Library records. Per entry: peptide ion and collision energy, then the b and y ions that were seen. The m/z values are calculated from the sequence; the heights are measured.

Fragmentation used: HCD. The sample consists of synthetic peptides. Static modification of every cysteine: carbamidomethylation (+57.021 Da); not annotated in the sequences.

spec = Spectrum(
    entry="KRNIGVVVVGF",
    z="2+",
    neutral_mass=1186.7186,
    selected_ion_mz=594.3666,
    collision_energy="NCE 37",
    peaks=[(166.086, 61, "y_1"), (223.108, 43, "y_2"), (285.203, 2, "b_2"), (322.176, 7, "y_3"), (334.714, 34, "b_6++"), (384.248, 43, "b_7++"), (399.246, 4, "b_3"), (433.782, 9, "b_8++"), (512.330, 3, "b_4"), (569.352, 9, "b_5"), (668.420, 61, "b_6"), (767.489, 100, "b_7"), (866.557, 68, "b_8"), (965.625, 8, "b_9"), (1022.647, 6, "b_10")]
)

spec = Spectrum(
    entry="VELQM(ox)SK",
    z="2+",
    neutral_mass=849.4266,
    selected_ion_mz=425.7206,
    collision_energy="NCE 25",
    peaks=[(147.113, 10, "y_1"), (229.118, 61, "b_2"), (234.145, 4, "y_2"), (311.665, 5, "y_5++"), (342.202, 2, "b_3"), (376.186, 2, "y_6++"), (381.180, 10, "y_3"), (509.239, 14, "y_4"), (622.323, 100, "y_5"), (704.328, 1, "b_6"), (751.365, 42, "y_6")]
)

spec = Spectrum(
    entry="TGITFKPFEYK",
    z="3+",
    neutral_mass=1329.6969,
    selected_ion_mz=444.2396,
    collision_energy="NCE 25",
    peaks=[(147.113, 7, "y_1"), (159.076, 26, "b_2"), (272.160, 10, "b_3"), (310.176, 28, "y_2"), (324.689, 1, "b_6++"), (342.174, 12, "y_5++"), (373.208, 3, "b_4"), (406.221, 9, "y_6++"), (439.219, 2, "y_3"), (446.750, 1, "b_8++"), (479.755, 14, "y_7++"), (511.271, 1, "b_9++"), (520.277, 1, "b_5"), (530.279, 100, "y_8++"), (586.287, 3, "y_4"), (586.821, 39, "y_9++"), (592.803, 1, "b_10++"), (615.332, 63, "y_10++"), (648.372, 1, "b_6"), (683.340, 34, "y_5"), (745.424, 1, "b_7"), (811.435, 9, "y_6"), (892.493, 1, "b_8"), (958.503, 4, "y_7"), (1021.535, 1, "b_9"), (1059.551, 3, "y_8")]
)

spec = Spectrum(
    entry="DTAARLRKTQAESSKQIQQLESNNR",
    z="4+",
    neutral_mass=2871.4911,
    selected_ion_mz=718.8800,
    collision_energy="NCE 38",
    peaks=[(175.119, 100, "y_1"), (217.082, 12, "b_2"), (289.162, 7, "y_2"), (490.237, 31, "y_4"), (591.318, 33, "b_16+++"), (619.279, 45, "y_5"), (654.328, 10, "y_17+++"), (671.365, 29, "b_12++"), (697.026, 8, "y_18+++"), (714.881, 17, "b_13++"), (732.363, 56, "y_6"), (758.397, 31, "b_14++"), (822.445, 59, "b_15++"), (860.422, 43, "y_7"), (886.474, 18, "b_16++"), (988.481, 30, "y_8"), (1101.565, 7, "y_9")]
)

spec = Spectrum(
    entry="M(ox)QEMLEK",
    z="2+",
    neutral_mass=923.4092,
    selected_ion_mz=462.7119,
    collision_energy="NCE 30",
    peaks=[(147.113, 100, "y_1"), (276.101, 9, "b_2"), (276.155, 31, "y_2"), (389.239, 24, "y_3"), (405.144, 5, "b_3"), (520.280, 30, "y_4"), (649.323, 25, "y_5"), (777.381, 15, "y_6")]
)

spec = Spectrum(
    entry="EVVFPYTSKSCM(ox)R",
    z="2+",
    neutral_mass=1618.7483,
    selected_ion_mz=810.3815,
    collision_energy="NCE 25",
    peaks=[(229.118, 29, "b_2"), (328.187, 56, "b_3"), (569.217, 9, "y_4"), (573.258, 74, "y_9++"), (646.792, 84, "y_10++"), (696.326, 31, "y_11++"), (1145.508, 100, "y_9"), (1292.576, 14, "y_10")]
)

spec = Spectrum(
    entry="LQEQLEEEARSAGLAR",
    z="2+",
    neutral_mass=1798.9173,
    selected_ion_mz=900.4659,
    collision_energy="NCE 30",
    peaks=[(175.119, 100, "y_1"), (242.150, 75, "b_2"), (246.156, 13, "y_2"), (359.240, 4, "y_3"), (371.193, 42, "b_3"), (401.238, 30, "y_8++"), (416.262, 17, "y_4"), (465.759, 28, "y_9++"), (487.299, 17, "y_5"), (499.251, 27, "b_4"), (530.281, 59, "y_10++"), (574.331, 41, "y_6"), (594.802, 11, "y_11++"), (612.335, 12, "b_5"), (651.344, 5, "y_12++"), (715.373, 72, "y_13++"), (741.378, 4, "b_6"), (779.895, 20, "y_14++"), (801.469, 31, "y_8"), (843.924, 9, "y_15++"), (870.420, 11, "b_7"), (930.512, 14, "y_9"), (1059.554, 8, "y_10"), (1188.597, 5, "y_11"), (1226.601, 11, "b_10"), (1554.776, 4, "b_14"), (1625.813, 23, "b_15")]
)

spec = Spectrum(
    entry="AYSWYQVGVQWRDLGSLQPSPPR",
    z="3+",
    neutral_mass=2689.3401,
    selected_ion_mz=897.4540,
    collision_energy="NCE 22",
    peaks=[(235.108, 10, "b_2"), (277.158, 2, "y_5++"), (322.140, 8, "b_3"), (341.188, 1, "y_6++"), (369.224, 3, "y_3"), (508.219, 5, "b_4"), (553.309, 27, "y_5"), (661.862, 7, "y_12++"), (671.282, 6, "b_5"), (681.368, 8, "y_6"), (754.902, 11, "y_13++"), (762.873, 1, "b_12++"), (794.452, 3, "y_7"), (799.341, 5, "b_6"), (818.931, 17, "y_14++"), (820.386, 3, "b_13++"), (868.466, 9, "y_15++"), (876.928, 5, "b_14++"), (881.484, 2, "y_8"), (896.976, 100, "y_16++"), (898.409, 14, "b_7"), (905.439, 2, "b_15++"), (938.505, 8, "y_9"), (946.510, 32, "y_17++"), (948.955, 3, "b_16++"), (955.431, 2, "b_8"), (1005.497, 3, "b_17++"), (1010.540, 45, "y_18++"), (1054.499, 4, "b_9"), (1069.526, 11, "b_18++"), (1092.071, 45, "y_19++"), (1161.569, 2, "b_20++"), (1166.616, 2, "y_11"), (1182.558, 2, "b_10"), (1185.111, 12, "y_20++"), (1228.627, 26, "y_21++"), (1368.637, 1, "b_11")]
)

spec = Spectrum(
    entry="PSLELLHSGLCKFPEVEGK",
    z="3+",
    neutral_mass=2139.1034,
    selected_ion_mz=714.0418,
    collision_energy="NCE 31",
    peaks=[(147.113, 23, "y_1"), (185.092, 60, "b_2"), (204.134, 48, "y_2"), (298.176, 20, "b_3"), (329.674, 6, "y_6++"), (333.177, 29, "y_3"), (395.727, 7, "b_7++"), (427.219, 40, "b_4"), (432.245, 22, "y_4"), (439.243, 5, "b_8++"), (467.753, 7, "b_9++"), (524.295, 8, "b_10++"), (540.303, 27, "b_5"), (547.271, 6, "y_9++"), (561.288, 7, "y_5"), (604.311, 8, "b_11++"), (632.324, 11, "y_11++"), (653.387, 13, "b_6"), (658.341, 100, "y_6"), (668.358, 21, "b_12++"), (675.840, 28, "y_12++"), (741.892, 36, "b_13++"), (744.369, 55, "y_13++"), (790.419, 19, "b_14++"), (790.446, 19, "b_7"), (800.911, 37, "y_14++"), (805.409, 43, "y_7"), (854.940, 9, "b_15++"), (857.453, 47, "y_15++"), (904.474, 8, "b_16++"), (921.975, 49, "y_16++"), (933.504, 14, "y_8"), (934.499, 12, "b_9"), (968.995, 9, "b_17++"), (978.517, 54, "y_17++"), (997.506, 7, "b_18++"), (1022.033, 81, "y_18++"), (1047.583, 12, "b_10"), (1093.535, 19, "y_9"), (1207.614, 7, "b_11"), (1263.640, 11, "y_11"), (1350.672, 18, "y_12")]
)

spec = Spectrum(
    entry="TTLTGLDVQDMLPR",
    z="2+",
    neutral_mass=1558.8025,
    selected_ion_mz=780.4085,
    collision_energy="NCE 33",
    peaks=[(175.119, 26, "y_1"), (203.103, 38, "b_2"), (272.172, 55, "y_2"), (316.187, 7, "b_3"), (417.234, 11, "b_4"), (474.256, 5, "b_5"), (516.296, 41, "y_4"), (587.340, 4, "b_6"), (622.819, 3, "y_11++"), (631.323, 22, "y_5"), (679.361, 2, "y_12++"), (759.382, 48, "y_6"), (858.450, 52, "y_7"), (973.477, 98, "y_8"), (1044.521, 3, "b_10"), (1086.561, 31, "y_9"), (1143.583, 100, "y_10"), (1244.630, 84, "y_11"), (1357.714, 20, "y_12")]
)